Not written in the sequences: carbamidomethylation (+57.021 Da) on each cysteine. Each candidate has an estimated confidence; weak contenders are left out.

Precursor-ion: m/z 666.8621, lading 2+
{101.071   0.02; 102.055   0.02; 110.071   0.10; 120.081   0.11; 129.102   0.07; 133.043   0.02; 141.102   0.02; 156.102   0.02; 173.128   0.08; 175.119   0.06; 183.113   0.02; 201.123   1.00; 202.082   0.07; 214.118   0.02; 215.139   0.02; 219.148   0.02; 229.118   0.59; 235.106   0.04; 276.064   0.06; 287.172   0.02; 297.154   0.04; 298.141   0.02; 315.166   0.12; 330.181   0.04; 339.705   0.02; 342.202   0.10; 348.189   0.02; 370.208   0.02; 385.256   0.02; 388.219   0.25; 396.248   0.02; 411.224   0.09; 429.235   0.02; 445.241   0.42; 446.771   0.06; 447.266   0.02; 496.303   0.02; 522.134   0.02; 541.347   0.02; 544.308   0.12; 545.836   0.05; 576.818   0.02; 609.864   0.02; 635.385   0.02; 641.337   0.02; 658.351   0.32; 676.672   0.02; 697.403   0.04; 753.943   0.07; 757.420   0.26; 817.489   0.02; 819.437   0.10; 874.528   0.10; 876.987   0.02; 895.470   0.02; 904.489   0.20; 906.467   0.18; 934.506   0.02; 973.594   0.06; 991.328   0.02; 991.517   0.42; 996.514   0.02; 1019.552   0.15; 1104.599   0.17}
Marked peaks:
y4: 388.219
y5: 445.241
y6: 544.308
y7: 658.351
y8: 757.420
y9: 904.489
y10: 991.517
y11: 1104.599
b2: 229.118
b3: 342.202
b4: 429.235
y1-H2O: 129.102
y4-H2O: 370.208
b4-H2O: 411.224
a2: 201.123
int(VN): 214.118
int(SF): 235.106
int(LSF-H2O): 330.181
int(LSF): 348.189
imm. F: 120.081
Interpretation: DILSFVNVGPGSK
Posterior probability: 0.99
Lower-ranked matches: -
Modified residues: none
Chemical formula: C60H97N15O19
Error: +0.8 ppm
Explained intensity: 69%
Bonds covered: 8 of 12
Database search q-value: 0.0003
Source protein: CLIC N-terminal domain-containing protein (NEMVEDRAFT_v1g242968, A7S5C0)
Residues: 106-118
Protein's organism: Nematostella vectensis
Observed mass: 1331.710 Da
Order not shown by the fragments: D1-I2, P10-K13

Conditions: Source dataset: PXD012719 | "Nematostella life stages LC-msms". The sample is from Nematostella vectensis. For digestion, trypsin was used. Measured on Q Exactive. Charge deconvolution was applied to those fragments whose charge was readable.